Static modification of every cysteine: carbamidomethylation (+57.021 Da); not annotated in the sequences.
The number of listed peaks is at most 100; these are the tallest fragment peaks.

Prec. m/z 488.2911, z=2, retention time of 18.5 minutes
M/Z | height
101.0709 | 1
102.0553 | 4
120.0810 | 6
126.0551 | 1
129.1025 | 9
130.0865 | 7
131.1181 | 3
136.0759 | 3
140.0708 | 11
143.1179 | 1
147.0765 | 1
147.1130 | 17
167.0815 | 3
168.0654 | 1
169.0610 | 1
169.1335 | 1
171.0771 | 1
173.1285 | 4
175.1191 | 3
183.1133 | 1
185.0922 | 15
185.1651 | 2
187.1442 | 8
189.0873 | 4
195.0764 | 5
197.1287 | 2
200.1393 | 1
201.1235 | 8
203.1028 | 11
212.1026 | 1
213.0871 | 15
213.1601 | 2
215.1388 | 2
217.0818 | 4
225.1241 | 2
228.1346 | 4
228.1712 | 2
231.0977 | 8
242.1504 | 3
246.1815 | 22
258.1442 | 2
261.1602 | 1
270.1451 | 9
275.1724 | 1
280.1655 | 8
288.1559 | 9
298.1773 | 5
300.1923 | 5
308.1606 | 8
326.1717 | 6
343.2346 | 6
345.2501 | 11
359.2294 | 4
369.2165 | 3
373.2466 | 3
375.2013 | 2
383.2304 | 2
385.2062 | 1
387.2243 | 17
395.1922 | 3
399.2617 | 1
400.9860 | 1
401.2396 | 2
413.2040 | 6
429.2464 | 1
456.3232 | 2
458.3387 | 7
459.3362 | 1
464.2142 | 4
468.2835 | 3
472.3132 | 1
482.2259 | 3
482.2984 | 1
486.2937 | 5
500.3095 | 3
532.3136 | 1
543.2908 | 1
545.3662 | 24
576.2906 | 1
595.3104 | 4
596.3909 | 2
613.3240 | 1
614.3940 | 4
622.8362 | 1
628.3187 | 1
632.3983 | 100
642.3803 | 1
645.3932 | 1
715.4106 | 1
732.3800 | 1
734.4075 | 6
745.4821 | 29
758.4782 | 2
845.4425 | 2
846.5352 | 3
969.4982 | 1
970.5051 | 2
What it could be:
  ETISSLVVK (0.99)
Modifications: none
Calculated monoisotopic mass: 974.5648 Da
Explained intensity: 67%
Backbone bonds with an ion: 8 of 8
Source protein: Protein-export protein SecB (secB, Q9KNS8)
Location: 113-121
Precursor neutral mass: 974.568 Da
Order taken from the database: none
Fragment matches: y1+ (147.1130) | y2+ (246.1815) | y3+ (345.2501) | y4+ (458.3387) | y5+ (545.3662) | y6+ (632.3983) | y7+ (745.4821) | y7++ (373.2466) | y8+ (846.5352) | b2+ (231.0977) | y1-H2O+ (129.1025) | y1-NH3+ (130.0865) | y2-H2O+ (228.1712) | y6-H2O+ (614.3940) | b2-H2O+ (213.0871) | b3-H2O+ (326.1717) | b4-H2O+ (413.2040) | b6-H2O+ (613.3240) | a1+ (102.0553) | a2+ (203.1028) | internal-IS-CO (173.1285) | internal-IS-H2O (183.1133) | internal-LV-CO (185.1651) | internal-TI-CO (187.1442) | internal-TI-H2O (197.1287) | internal-IS (201.1235) | internal-LV (213.1601) | internal-TI (215.1388) | internal-ISS-H2O (270.1451) | internal-ISS (288.1559) | internal-SLV (300.1923) | internal-SSLV (387.2243) | internal-SLVV (399.2617) | internal-ISSL (401.2396)

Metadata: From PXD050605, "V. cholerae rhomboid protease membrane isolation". The sample is from Vibrio cholerae O1 biovar El Tor str. N16961. Conditions of this sample: strain: N16961; material: membrane fraction; fraction: gel band 10. Digest: trypsin. Recorded on Orbitrap Fusion Lumos.